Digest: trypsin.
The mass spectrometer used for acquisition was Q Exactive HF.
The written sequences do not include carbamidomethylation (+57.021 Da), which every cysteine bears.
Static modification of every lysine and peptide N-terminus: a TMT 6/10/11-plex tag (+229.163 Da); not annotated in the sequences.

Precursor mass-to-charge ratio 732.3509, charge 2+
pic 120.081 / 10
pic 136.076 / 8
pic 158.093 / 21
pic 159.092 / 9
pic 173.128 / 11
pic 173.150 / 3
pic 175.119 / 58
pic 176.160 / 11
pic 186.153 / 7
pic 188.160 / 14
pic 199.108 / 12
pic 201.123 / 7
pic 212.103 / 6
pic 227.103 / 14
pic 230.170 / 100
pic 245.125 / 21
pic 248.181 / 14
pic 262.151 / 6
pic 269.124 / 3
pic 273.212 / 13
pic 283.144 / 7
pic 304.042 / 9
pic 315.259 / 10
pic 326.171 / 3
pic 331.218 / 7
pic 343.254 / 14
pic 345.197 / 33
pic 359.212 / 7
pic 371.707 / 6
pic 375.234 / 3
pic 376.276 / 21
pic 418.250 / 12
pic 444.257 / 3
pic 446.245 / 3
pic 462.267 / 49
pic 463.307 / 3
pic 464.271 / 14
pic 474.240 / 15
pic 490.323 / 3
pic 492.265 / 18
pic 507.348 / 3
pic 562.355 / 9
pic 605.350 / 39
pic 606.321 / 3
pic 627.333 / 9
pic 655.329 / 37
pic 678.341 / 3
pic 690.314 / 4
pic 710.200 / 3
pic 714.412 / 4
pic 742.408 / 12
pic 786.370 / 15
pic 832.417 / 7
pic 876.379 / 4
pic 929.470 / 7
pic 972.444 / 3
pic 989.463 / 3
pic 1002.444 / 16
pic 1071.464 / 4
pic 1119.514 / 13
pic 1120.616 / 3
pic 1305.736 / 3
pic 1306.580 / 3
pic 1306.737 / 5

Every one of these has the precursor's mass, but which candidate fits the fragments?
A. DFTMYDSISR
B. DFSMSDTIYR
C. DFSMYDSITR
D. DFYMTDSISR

Result: D, DFYMTDSISR.

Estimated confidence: fairly confident
Peak assignments: {"y(1)+ +R": 175.119, "y(2)+ +S": 262.151, "y(3)+ +I": 375.234, "y(4)+ +S": 462.267, "y(6)+ +TD": 678.341, "y(8)+ +YM": 972.444, "y(9)+ +F": 1119.514, "b(1)+ +D": 345.197, "b(2)+ +F": 492.265, "b(3)+ +Y": 655.329, "b(4)+ +M": 786.370, "b(6)+ +TD": 1002.444, "y(1)-NH3+": 158.093, "y(2)-NH3+": 245.125, "y(4)-H2O+": 444.257, "b(7)-H2O+": 1071.464, "a(2)+": 464.271, "a(3)+": 627.333, "SI-CO internal": 173.128, "SI internal": 201.123, "F immonium": 120.081, "Y immonium": 136.076, "intact tag": 230.170}
Another precursor seems to contribute: LFDHPEVPTPPESASVSR, charge 3, m/z 732.05; its peaks: b(2)+ 490.323, b(3)+ 605.350, y(6)+ 606.321, b(4)+ 742.408, y(8)+ 832.417, y(9)+ 929.470